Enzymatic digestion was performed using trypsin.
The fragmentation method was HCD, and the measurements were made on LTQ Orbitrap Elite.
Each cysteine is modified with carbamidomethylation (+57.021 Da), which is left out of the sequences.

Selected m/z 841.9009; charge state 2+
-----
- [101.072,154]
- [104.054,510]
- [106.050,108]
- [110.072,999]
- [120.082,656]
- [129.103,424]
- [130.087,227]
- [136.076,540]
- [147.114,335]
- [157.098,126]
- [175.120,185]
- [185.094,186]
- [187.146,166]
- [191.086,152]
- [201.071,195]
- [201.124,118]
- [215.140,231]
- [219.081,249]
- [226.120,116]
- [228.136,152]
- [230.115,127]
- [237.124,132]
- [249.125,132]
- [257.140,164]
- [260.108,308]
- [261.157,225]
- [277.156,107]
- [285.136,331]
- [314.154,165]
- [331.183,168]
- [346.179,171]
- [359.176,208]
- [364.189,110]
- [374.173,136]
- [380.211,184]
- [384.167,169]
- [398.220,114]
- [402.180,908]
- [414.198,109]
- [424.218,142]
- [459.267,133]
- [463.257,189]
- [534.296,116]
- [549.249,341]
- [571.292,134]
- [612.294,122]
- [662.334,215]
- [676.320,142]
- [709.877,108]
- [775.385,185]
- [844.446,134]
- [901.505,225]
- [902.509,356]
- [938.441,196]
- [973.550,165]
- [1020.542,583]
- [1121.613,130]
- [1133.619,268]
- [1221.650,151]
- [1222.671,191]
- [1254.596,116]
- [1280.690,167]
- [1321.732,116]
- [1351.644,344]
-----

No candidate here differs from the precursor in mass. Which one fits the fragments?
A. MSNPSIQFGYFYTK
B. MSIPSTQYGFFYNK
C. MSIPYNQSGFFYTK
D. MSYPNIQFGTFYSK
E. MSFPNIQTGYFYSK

Answer B: MSIPSTQYGFFYNK. Per candidate, the matched b and y ions number 2 for A, 10 for B, 5 for C, 2 for D and 2 for E.

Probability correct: 0.99
Fragment annotation: 101.072 Q immonium | 104.054 M immonium | 120.082 F immonium | 129.103 y_1-H2O | 130.087 y_1-NH3 | 136.076 Y immonium | 147.114 y_1 | 191.086 a_2 | 201.071 b_2-H2O | 219.081 b_2 | 261.157 y_2 | 314.154 b_3-H2O | 414.198 int(PSTQ) | 424.218 y_3 | 571.292 y_4 | 676.320 y_11(2+) | 775.385 y_6 | 938.441 y_7 | 1254.596 y_10 | 1351.644 y_11